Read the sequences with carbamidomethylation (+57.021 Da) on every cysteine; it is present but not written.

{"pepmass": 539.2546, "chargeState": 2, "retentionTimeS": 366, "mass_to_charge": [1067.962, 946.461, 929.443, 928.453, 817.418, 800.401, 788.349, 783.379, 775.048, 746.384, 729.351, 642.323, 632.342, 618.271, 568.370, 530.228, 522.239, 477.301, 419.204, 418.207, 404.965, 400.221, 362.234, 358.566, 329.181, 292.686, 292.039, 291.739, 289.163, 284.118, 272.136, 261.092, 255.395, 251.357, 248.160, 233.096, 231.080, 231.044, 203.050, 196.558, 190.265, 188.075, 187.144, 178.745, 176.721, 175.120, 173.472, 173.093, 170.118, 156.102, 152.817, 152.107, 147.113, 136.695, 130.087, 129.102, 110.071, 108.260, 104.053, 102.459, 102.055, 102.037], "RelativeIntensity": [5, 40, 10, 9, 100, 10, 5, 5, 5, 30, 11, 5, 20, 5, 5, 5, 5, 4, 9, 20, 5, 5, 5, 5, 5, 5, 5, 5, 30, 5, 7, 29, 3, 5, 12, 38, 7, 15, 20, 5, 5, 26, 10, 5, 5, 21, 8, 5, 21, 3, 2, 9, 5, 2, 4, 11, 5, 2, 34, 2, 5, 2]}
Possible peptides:
- MEANK[hydroxyisobutyryl]ENR (0.90)
Mods: hydroxyisobutyrylation on K5
Molecular formula: C42H72N14O17S
Precursor mass error: +2.4 ppm
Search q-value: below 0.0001
Source protein: Stathmin (Stmn1, P54227)
Species: Mus musculus
Stretches of unproven order: none
Fragment ions: immonium E 102.055, immonium M 104.053, y1 175.120, a2 233.096, b2 261.092, y2-NH3 272.136, y2 289.163, internal-NK[hydroxyisobutyryl] 329.181, internal-ANK[hydroxyisobutyryl] 400.221, y3 418.207, y4 632.342, y5-NH3 729.351, y5 746.384, y6-NH3 800.401, y6 817.418, y7-H2O 928.453, y7-NH3 929.443, y7 946.461

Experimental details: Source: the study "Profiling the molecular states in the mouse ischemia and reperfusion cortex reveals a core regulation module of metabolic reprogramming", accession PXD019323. Derived from Mus musculus. Protease for the digest: trypsin. Which instrument and fragmentation? Q Exactive Plus and HCD.